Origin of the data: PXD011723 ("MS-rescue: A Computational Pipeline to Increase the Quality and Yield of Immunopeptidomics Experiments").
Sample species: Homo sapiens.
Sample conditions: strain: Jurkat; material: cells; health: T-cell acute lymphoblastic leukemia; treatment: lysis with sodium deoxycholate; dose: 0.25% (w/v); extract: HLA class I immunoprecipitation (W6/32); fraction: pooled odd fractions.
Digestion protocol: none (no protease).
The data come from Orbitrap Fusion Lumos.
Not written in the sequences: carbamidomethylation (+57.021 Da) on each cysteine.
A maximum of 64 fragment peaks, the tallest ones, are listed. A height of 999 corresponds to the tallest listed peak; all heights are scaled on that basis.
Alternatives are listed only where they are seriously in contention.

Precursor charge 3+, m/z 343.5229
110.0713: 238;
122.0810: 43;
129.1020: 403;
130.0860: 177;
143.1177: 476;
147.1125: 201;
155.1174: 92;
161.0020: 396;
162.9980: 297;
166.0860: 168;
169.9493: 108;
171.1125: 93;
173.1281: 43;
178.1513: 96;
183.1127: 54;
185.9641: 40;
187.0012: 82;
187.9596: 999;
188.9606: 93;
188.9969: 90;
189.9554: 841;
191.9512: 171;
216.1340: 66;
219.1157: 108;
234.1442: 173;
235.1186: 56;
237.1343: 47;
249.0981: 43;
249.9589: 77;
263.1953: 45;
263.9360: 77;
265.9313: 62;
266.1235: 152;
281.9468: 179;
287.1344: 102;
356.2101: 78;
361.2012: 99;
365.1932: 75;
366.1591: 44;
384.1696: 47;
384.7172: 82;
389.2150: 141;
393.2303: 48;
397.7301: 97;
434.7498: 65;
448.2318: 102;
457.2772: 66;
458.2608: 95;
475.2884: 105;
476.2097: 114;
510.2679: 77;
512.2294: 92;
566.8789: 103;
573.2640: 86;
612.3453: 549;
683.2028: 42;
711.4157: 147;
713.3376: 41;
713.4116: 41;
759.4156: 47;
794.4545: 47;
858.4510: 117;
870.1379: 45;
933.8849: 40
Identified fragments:
* 612.35 = y5
* 143.12 = a2
* 129.10 = y1-H2O
* 110.07 = Imm-H
* 147.11 = y1
* 130.09 = y1-NH3
* 234.14 = y2
* 711.42 = y6
* 858.45 = y7
* 475.29 = y4
* 458.26 = y4-NH3
* 171.11 = b2
* 512.23 = M(+15.99)VHQ internal
* 356.21 = y6 2+
* 365.19 = VHQ internal
* 216.13 = y2-H2O
* 457.28 = y4-H2O
* 384.17 = M(+15.99)VH internal
* 794.45 = y7-CH4SO
What it could be:
1) AVM(+15.99)VHQLSK [0.99]
Mass error: -1.5 ppm
Intensity explained: 36%
Backbone bonds with an ion: 6 of 8
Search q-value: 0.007
Protein: Catenin beta-1 (CTNNB1, P35222)
Neutral mass: 1027.547 Da